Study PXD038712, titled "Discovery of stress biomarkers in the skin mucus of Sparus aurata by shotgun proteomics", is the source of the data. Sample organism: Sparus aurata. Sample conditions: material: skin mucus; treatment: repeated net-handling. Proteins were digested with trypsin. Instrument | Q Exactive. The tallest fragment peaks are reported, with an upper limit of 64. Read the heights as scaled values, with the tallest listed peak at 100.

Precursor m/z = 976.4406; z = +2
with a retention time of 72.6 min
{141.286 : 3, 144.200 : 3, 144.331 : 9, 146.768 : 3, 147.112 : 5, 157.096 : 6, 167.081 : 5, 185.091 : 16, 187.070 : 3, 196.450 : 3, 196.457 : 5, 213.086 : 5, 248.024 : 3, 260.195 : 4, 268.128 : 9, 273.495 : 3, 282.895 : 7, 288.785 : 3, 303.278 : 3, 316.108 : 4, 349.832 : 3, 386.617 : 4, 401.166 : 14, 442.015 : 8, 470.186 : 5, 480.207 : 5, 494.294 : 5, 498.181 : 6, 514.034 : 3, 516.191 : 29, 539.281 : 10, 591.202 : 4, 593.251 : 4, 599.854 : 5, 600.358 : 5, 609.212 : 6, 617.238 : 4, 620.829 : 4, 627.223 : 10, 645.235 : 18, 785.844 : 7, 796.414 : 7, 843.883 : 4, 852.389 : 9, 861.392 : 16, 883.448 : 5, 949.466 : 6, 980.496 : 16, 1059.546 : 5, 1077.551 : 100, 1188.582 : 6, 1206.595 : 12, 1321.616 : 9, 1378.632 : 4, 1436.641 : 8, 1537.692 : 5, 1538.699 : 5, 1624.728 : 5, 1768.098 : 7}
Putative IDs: {"ETPSTDDEPPSGSASSFLK": "very strong, 99%"}
Calculated monoisotopic mass: 1950.8694 Da | Backbone bonds with an ion: 13 of 18 | Protein: E3 SUMO-protein ligase RanBP2 (RANBP2, A0A671X3V7) | Protein's organism: Sparus aurata | Neutral mass: 1950.867 Da
Ion assignments:
- y(1), 147.11
- internal PS-CO, 157.10
- internal PS-H2O, 167.08
- internal PS, 185.09
- b(2)-H2O, 213.09
- y(2), 260.20
- internal PSTD, 401.17
- y(4), 494.29
- internal PSTDD, 516.19
- y(11)^2, 539.28
- internal PSTDDE, 645.24
- y(8), 796.41
- y(17)-H2O^2, 852.39
- y(17)^2, 861.39
- y(9), 883.45
- y(10), 980.50
- y(11)-H2O, 1059.55
- y(11), 1077.55
- y(12)-H2O, 1188.58
- y(12), 1206.60
- y(13), 1321.62
- y(14), 1436.64
- y(15), 1537.69
- y(15) isotope, 1538.70
- y(16), 1624.73